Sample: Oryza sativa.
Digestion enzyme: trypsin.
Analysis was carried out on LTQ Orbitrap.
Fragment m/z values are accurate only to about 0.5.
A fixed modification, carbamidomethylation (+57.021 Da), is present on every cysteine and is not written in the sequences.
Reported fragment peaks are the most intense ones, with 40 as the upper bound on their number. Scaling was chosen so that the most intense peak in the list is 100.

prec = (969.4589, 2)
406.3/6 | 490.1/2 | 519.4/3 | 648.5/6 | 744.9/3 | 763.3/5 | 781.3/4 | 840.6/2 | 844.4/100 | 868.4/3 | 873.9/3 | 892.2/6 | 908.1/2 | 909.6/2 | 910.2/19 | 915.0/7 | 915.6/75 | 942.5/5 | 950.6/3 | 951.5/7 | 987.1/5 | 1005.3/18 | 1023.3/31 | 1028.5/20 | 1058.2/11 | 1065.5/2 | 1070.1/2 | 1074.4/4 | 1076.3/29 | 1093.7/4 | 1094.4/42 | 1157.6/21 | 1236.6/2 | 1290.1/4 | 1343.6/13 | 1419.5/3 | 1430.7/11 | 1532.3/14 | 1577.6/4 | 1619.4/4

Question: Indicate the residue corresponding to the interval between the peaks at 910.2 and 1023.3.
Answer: The gap equals 113.1 and corresponds to leucine or isoleucine (L/I), which has a residue mass of 113.1.

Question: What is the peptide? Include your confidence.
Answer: DSGTFSWEIAPVEISSGR, confident, 99%

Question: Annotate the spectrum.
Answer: 406.3 -> y4+; 519.4 -> y5+; 648.5 -> y6+; 844.4 -> y8+; 915.6 -> y9+; 1028.5 -> y10+; 1157.6 -> y11+; 1343.6 -> y12+; 1430.7 -> y13+; 1577.6 -> y14+; 868.4 -> y16++; 781.3 -> b7+; 910.2 -> b8+; 1023.3 -> b9+; 1094.4 -> b10+; 1419.5 -> b13+; 490.1 -> b5-H2O+; 763.3 -> b7-H2O+; 892.2 -> b8-H2O+; 1005.3 -> b9-H2O+; 1076.3 -> b10-H2O+

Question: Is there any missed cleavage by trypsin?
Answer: Missed cleavages: none.

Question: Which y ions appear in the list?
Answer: y4, y5, y6, y8, y9, y10, y11, y12, y13, y14 and y16.